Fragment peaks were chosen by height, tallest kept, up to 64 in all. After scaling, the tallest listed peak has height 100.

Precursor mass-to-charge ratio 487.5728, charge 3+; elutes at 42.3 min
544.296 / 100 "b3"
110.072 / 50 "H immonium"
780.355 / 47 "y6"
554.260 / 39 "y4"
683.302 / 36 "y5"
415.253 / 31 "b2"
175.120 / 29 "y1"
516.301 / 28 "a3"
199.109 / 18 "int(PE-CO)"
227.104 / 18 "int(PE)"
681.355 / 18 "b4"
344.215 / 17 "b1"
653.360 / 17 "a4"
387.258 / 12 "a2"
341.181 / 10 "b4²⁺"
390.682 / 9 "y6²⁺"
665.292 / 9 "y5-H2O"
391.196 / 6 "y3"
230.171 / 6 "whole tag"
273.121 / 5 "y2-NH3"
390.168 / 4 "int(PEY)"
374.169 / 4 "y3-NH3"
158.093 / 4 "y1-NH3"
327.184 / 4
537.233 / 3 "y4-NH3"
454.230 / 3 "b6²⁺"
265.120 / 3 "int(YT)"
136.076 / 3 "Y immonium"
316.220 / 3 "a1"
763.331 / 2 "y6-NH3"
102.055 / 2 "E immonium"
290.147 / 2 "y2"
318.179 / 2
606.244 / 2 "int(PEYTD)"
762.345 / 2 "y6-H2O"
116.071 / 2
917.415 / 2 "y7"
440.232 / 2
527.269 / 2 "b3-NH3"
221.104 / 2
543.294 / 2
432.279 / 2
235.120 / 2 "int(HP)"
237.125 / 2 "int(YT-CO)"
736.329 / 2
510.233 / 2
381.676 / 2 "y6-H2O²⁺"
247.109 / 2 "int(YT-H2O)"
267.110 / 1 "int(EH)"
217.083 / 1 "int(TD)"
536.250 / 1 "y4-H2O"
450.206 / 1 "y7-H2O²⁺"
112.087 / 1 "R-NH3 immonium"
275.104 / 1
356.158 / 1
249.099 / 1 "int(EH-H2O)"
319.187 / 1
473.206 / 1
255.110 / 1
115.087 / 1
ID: (+229.16)-NAEHPEYTDR
Est. probability: 99%
Chemical formula: C59[13C]4H94N17[15N]O22
Intensity explained: 96%
Cleavages seen: 9 of 9
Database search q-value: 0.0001
Protein match: Lysine--tRNA ligase (lysS, B8FZE8)
Location: 385-394
Observed mass: 1459.697 Da
Order not shown by the fragments: none

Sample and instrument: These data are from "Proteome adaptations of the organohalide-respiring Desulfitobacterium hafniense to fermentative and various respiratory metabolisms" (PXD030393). The sample under study is from Desulfitobacterium hafniense DCB-2. Digestion protease: trypsin. The instrument was Orbitrap Fusion Lumos, and the fragmentation method was HCD.